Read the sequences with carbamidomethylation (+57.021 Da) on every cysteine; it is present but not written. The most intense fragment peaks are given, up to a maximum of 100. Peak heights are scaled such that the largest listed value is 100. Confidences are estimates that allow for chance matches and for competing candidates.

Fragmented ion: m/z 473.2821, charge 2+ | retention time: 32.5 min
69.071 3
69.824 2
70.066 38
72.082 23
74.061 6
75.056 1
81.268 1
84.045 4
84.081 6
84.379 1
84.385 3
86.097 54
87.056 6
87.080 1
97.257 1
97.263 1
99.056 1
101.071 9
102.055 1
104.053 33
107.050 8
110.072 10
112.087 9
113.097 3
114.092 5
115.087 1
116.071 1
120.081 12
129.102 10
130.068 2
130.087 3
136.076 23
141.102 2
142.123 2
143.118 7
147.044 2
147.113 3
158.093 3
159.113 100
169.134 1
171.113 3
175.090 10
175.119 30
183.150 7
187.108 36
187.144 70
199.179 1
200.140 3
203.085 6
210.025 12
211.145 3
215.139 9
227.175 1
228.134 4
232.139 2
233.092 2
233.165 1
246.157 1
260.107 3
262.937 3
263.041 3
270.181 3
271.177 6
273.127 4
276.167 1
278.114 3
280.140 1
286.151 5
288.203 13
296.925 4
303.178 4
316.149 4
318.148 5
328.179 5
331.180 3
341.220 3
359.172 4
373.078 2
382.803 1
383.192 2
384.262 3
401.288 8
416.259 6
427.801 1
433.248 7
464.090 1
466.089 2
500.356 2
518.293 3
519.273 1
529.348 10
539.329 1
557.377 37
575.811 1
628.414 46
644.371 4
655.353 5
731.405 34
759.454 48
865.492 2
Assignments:
72.08 immonium V
86.10 immonium L/I
104.05 immonium M
112.09 immonium R-NH3
158.09 y1-NH3
159.11 a2
175.09 int MA-CO
175.12 y1
187.11 b2
199.18 int II-CO
203.09 int MA
227.18 int II
228.13 int AGV
260.11 int MAG
270.18 int GVI
271.18 y2-NH3
288.20 y2
318.15 b3
341.22 int AGVI
359.17 int VMAG
384.26 y3-NH3
401.29 y3
500.36 y4
557.38 y5
628.41 y6
759.45 y7
Sequence: SVMAGVIIR
Estimated probability: 0.99
Mods: none
Theoretical neutral mass: 944.5477 Da
Error: +2.0 ppm
Backbone bonds with an ion: 7 of 8
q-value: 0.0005
Residues the ladder does not order: S1-V2

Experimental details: The digestion used trypsin. Spectra were acquired by HCD fragmentation.